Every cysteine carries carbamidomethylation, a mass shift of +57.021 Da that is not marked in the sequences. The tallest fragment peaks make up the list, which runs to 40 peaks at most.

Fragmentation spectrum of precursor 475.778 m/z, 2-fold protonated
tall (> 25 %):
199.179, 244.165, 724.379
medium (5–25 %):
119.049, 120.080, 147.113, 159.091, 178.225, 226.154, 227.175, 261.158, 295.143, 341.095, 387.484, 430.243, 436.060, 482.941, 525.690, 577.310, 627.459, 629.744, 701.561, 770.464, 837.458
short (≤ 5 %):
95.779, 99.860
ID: IIFFWPK (confident)
Formula: C52H71N9O8
Calculated monoisotopic mass: 949.5426 Da
Intensity explained: 83%
Protein: Alkyl hydroperoxide reductase C (MSMEG_4891, A0R1V9)
Measured neutral mass: 949.541 Da
Order not shown by the fragments: none
Peak identities: 147.113: y1; 244.165: y2; 430.243: y3; 577.310: y4; 724.379: y5; 837.458: y6; 227.175: b2; 226.154: y2-H2O; 199.179: a2; 261.158: int(IF); 295.143: int(FF); 120.080: Imm-F; 159.091: Imm-W

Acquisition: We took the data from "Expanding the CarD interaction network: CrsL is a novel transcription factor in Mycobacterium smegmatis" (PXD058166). The sample analysed here came from Mycolicibacterium smegmatis. The protease used was trypsin. MS/MS on Orbitrap Fusion Lumos, fragmentation by HCD.